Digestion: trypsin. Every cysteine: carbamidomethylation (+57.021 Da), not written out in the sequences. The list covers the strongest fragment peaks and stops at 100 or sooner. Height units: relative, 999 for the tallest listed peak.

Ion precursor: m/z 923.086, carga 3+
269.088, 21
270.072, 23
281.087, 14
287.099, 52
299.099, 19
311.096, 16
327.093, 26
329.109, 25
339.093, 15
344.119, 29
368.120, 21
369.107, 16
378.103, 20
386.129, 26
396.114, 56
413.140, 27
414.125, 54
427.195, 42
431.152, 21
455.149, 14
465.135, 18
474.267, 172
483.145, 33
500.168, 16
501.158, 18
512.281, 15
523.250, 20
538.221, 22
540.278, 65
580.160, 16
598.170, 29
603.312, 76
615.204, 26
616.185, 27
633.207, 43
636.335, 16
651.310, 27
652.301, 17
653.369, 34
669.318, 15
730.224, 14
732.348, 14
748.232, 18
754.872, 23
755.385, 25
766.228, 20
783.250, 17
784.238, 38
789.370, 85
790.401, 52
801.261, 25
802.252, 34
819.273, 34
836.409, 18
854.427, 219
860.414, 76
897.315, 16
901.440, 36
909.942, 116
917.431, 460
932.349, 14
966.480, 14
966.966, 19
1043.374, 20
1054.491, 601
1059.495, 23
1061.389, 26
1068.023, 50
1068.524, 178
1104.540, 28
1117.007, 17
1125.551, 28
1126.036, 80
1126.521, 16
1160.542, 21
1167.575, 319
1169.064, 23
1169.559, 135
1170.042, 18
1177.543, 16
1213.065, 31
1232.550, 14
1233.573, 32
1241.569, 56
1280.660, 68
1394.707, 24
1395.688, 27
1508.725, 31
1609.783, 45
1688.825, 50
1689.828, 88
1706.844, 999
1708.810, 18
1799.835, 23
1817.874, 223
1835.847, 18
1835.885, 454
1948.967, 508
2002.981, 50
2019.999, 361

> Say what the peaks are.
269.088  b3-H2O
270.072  b3-NH3
287.099  b3
327.093  b4-NH3
344.119  b4
413.140  b5-H2O
414.125  b5-NH3
427.195  internal PTNN
431.152  b5
474.267  y4
500.168  b6-H2O
501.158  b6-NH3
540.278  internal PTNNI
603.312  y5
615.204  b7-H2O
616.185  b7-NH3
633.207  b7
730.224  b8-H2O
732.348  y6
748.232  b8
754.872  y14 2+
789.370  y7
801.261  b9-H2O
802.252  b9-NH3
819.273  b9
860.414  y8
909.942  y17-NH3 2+
917.431  y9
932.349  b10
966.480  y18-NH3 2+
1043.374  b11-H2O
1054.491  y10
1059.495  y20-NH3 2+
1061.389  b11
1068.023  y20 2+
1117.007  y21-NH3 2+
1125.551  y21 2+
1160.542  y22-NH3 2+
1167.575  y11
1169.064  y22 2+
1232.550  y24-NH3 2+
1280.660  y12
1394.707  y13
1508.725  y14
1609.783  y15
1688.825  y16-H2O
1689.828  y16-NH3
1706.844  y16
1817.874  y17-H2O
1835.885  y17
1948.967  y18
2002.981  y19-NH3
2019.999  y19

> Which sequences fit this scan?
NGDGSSDN[+0.9840]AIEPTNNIIHGAGEEPTTR
How sure: 0.98

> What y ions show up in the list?
y4, y5, y6, y7, y8, y9, y10, y11, y12, y13, y14, y15, y16, y17, y18, y19, y20, y21 and y22.

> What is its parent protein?
Uncharacterized protein (SMACR_01240, A0A8S8ZG55), residues 58 to 84.

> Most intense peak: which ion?
m/z 1706.844 = y16; the last 16 residues (PTNNIIHGAGEEPTTR), charge 1+.

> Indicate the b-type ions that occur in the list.
b3, b4, b5, b7, b8, b9, b10 and b11.